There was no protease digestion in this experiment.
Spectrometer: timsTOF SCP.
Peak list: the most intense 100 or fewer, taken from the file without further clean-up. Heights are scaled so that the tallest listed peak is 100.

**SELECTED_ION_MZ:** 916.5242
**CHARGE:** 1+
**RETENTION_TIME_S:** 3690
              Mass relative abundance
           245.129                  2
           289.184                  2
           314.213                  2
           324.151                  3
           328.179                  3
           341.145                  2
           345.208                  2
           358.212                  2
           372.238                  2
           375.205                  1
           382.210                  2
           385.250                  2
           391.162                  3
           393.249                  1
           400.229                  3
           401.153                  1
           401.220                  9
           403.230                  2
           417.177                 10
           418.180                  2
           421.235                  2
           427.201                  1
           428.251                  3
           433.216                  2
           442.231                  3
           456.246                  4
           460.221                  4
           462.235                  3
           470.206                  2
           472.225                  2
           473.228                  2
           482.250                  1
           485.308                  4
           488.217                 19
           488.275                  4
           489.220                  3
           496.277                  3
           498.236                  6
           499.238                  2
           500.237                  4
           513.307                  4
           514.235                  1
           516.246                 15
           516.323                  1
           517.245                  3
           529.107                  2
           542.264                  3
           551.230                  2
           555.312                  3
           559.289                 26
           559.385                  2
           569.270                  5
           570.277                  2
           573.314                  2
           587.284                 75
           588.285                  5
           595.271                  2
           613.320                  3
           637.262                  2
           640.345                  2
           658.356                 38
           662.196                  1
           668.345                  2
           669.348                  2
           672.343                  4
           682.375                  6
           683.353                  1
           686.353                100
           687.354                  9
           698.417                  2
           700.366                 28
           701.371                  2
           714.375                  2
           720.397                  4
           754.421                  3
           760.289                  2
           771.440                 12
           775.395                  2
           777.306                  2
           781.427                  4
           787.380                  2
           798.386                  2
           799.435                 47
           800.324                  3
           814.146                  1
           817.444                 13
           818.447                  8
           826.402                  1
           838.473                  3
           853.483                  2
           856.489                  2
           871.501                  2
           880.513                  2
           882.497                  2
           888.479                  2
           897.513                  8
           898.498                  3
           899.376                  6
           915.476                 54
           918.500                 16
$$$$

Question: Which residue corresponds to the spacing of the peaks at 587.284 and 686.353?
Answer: The residue mass of valine (V) is 99.068, which matches the gap of 99.069.

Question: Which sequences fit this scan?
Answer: VPFGDAVLV
ID confidence: firm, 99%

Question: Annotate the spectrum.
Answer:
mz,ion
720.397,y7
817.444,y8
401.220,b4
516.246,b5
587.284,b6
686.353,b7
799.435,b8
555.312,y6-H2O
498.236,b5-H2O
569.270,b6-H2O
668.345,b7-H2O
781.427,b8-H2O
559.289,a6
658.356,a7
771.440,a8
898.498,parent-H2O
245.129,int(PF)
391.162,int(FGDA)
417.177,int(PFGD)
488.217,int(PFGDA)
418.180,int(PFGD) iso1
489.220,int(PFGDA) iso1
499.238,b5-H2O iso1
517.245,b5 iso1
570.277,b6-H2O iso1
588.285,b6 iso1
669.348,b7-H2O iso1
687.354,b7 iso1
818.447,y8 iso1